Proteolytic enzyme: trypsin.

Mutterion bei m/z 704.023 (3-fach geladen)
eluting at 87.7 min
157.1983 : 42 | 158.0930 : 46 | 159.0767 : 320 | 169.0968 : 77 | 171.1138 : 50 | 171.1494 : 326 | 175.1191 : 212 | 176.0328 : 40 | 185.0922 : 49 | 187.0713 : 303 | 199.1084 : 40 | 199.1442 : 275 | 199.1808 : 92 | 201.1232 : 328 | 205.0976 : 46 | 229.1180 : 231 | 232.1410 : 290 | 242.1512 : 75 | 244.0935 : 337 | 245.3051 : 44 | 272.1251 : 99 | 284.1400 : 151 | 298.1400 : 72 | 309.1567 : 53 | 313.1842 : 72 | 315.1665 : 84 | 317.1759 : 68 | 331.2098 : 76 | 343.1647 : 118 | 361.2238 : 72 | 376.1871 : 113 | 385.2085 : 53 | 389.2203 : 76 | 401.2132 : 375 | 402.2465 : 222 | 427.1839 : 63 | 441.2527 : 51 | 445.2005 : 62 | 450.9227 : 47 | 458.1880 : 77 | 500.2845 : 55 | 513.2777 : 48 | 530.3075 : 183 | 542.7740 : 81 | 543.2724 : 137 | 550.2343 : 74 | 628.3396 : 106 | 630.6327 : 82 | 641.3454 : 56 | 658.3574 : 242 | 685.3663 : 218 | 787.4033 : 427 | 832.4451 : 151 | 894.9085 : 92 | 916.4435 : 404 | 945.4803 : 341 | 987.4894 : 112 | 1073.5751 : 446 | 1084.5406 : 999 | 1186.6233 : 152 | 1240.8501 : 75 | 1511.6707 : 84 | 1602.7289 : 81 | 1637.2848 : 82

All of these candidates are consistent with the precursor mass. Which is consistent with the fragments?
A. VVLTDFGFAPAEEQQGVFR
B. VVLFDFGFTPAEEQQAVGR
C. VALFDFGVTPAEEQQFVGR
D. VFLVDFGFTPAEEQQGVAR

It is B, VVLFDFGFTPAEEQQAVGR.

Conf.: secure
Peak identities: 1084.5406 y10; 787.4033 y7; 916.4435 y8; 171.1494 a2; 232.1410 y2; 199.1442 b2; 402.2465 y4; 175.1191 y1; 530.3075 y5; 376.1871 int LFD; 987.4894 y9; 542.7740 y10(2+); 458.1880 int AEEQ; 169.0968 int PA; 331.2098 y3; 298.1400 int PAE; 427.1839 int PAEE; 171.1138 int AV; 513.2777 y5-17; 158.0930 y1-17; 205.0976 int FG; 199.1084 int TP